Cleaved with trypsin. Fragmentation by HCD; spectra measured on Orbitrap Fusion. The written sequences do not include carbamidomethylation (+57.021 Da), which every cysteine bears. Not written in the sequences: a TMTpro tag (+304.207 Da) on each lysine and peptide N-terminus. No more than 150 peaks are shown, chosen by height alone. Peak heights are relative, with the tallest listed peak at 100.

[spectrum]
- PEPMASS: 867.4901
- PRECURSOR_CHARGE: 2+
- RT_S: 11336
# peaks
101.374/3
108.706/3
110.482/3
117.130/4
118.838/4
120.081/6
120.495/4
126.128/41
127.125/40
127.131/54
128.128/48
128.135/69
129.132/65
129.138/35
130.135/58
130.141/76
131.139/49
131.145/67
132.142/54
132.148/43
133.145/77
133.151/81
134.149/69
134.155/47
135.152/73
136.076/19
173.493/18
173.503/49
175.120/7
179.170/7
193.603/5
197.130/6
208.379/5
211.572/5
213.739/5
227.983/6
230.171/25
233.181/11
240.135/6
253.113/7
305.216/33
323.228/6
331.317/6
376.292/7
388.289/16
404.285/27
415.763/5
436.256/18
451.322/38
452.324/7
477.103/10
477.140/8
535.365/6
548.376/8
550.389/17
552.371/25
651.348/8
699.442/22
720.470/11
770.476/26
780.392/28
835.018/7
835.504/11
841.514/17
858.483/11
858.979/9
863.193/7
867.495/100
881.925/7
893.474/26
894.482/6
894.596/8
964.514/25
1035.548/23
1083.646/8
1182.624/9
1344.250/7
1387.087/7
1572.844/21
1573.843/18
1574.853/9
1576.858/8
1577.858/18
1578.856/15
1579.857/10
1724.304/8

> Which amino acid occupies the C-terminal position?
Lysine, symbol K.

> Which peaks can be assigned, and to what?
y1 +K 451.32, y2 +T 552.37, y3 +F 699.44, y4 +A 770.48, y5 +A 841.51, y7 +EL 1083.65, b1 +M 436.26, b3 +NT 651.35, b4 +E 780.39, b5 +L 893.47, b6 +A 964.51, b7 +A 1035.55, b8 +F 1182.62, precursor-H2O^2 858.48, precursor^2 867.50, immonium F 120.08, tag ion 305.22, tag reporter 126.13, tag reporter 127.13, tag reporter 127.13, tag reporter 128.13, tag reporter 128.14, tag reporter 129.13, tag reporter 129.14, tag reporter 130.14, tag reporter 130.14, tag reporter 131.14, tag reporter 131.15, tag reporter 132.14, tag reporter 132.15, tag reporter 133.15, tag reporter 133.15, tag reporter 134.15, tag reporter 134.16, tag reporter 135.15, y1 13C 452.32, precursor-H2O^2 13C 858.98, b5 13C 894.48

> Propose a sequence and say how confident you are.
{"MNTELAAFTK": "very high"}

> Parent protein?
Protein S100-A11 (S100a11, P50543), residues 38 to 47.

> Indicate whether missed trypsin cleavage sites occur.
There are none.

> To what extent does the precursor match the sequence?
Referenced to the computed m/z of 867.4912, the error is -1.3 ppm.